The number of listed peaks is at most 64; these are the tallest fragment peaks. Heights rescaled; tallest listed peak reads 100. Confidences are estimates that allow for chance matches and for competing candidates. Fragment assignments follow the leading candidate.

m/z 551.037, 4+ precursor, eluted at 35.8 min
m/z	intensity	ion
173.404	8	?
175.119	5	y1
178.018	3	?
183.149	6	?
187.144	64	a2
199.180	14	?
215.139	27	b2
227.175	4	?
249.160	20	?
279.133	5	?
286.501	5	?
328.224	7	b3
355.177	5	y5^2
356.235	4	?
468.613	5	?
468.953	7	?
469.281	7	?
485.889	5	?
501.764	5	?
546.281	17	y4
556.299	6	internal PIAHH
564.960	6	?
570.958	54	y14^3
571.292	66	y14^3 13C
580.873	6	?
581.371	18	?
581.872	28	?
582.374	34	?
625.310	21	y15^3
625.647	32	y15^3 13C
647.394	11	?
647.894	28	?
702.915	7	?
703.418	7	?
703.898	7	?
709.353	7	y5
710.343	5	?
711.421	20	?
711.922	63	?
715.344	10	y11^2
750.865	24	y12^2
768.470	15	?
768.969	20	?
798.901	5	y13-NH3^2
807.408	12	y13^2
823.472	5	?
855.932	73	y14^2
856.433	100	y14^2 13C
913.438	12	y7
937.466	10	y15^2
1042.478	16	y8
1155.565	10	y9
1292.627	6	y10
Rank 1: TLIYPIAHHLEGFYSFHR
Match probability: 99%
Molecular formula: C106H149N27O25 | Calculated monoisotopic mass: 2200.1218 Da | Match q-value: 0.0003 | From protein: Small ribosomal subunit protein bS6 (rpsF, A0A0D8FV68) | Position in protein: 57-74 | Order not fixed by the main ion series: T1-L2, G12-F13, S15-H17

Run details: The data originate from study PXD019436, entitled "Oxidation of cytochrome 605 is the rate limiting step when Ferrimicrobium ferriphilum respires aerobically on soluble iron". The sample analysed here came from Ferrimicrobium acidiphilum DSM 19497. The sample: strain: DSM 19497; material: cells. Enzymatic digestion was performed using trypsin. Acquired on Orbitrap Fusion with HCD.